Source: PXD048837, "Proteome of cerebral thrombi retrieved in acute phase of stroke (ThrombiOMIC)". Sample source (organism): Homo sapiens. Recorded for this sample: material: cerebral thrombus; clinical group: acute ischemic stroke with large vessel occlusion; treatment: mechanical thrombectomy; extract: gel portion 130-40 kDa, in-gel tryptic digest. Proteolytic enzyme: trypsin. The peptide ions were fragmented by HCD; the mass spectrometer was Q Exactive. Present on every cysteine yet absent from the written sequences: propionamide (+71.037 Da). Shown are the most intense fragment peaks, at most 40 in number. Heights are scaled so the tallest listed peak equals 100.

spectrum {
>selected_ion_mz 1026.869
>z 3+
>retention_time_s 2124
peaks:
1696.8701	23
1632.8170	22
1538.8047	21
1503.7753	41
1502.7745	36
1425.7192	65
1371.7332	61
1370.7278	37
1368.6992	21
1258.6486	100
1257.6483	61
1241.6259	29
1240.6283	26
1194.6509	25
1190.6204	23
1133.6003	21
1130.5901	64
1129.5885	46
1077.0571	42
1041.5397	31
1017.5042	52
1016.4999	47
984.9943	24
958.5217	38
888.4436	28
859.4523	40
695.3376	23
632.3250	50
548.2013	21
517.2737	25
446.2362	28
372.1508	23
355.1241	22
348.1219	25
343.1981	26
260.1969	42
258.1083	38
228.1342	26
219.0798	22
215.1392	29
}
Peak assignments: 260.1969: y2 +LK; 632.3250: y6; 859.4523: y8 +NI; 958.5217: y9 +V; 1194.6509: y11 +HV; 1368.6992: y12 +C; 1425.7192: y13 +G; 1538.8047: y14 +I; 1696.8701: y16 +SA; 984.9943: y19^2+ +NSA; 1041.5397: y20^2+ +L; 1077.0571: y21^2+ +A; 1133.6003: y22^2+ +L; 1190.6204: y23^2+ +N; 215.1392: b2 +TI; 343.1981: b3 +Q; 258.1083: internal-GAE; 372.1508: internal-QEN
Candidate sequences:
  TIQENLNLALNSASAIGCHVVNIGAEDLK: 99%
Molecular formula: C131H220N38O45S; Backbone bonds with an ion: 16 of 28; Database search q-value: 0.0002; Protein's organism: Homo sapiens; Residues whose order the peaks leave open: T1-I2, E4-L6, N11-A13, S14-A15, H19-V20, N22-I23, G24-D27, L28-K29